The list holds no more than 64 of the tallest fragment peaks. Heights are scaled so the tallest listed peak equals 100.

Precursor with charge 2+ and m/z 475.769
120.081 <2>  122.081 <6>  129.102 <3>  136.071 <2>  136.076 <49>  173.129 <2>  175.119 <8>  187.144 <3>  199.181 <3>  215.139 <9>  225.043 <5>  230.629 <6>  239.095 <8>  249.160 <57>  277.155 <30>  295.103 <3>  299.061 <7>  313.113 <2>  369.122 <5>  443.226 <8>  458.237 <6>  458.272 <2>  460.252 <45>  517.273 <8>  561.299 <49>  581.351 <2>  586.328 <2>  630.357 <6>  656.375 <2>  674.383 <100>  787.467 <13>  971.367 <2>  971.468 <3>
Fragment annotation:
y1 +R: 175.119
y4 +PST: 460.252
y4²⁺: 230.629
y5 +T: 561.299
y6 +I: 674.383
y7 +L: 787.467
b2 +YL: 277.155
y4-NH3: 443.226
y6-H2O: 656.375
a2: 249.160
internal IT-CO: 187.144
internal IT: 215.139
imm. Y: 136.076
Best candidate: YLITPSTR (very strong, 99%)
Mods: none; Formula: C43H71N11O13; Monoisotopic mass: 949.5233 Da; Intensity explained: 83%; Backbone bonds with an ion: 5 of 7; Taxon: Spironucleus salmonicida; Order not shown by the fragments: P5-T7

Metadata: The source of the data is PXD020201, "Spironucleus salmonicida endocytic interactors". Sample from Spironucleus salmonicida. Sample details: extract: native anti-HA co-immunoprecipitation eluate. The protease here was trypsin. Spectrometer: Orbitrap Fusion Lumos.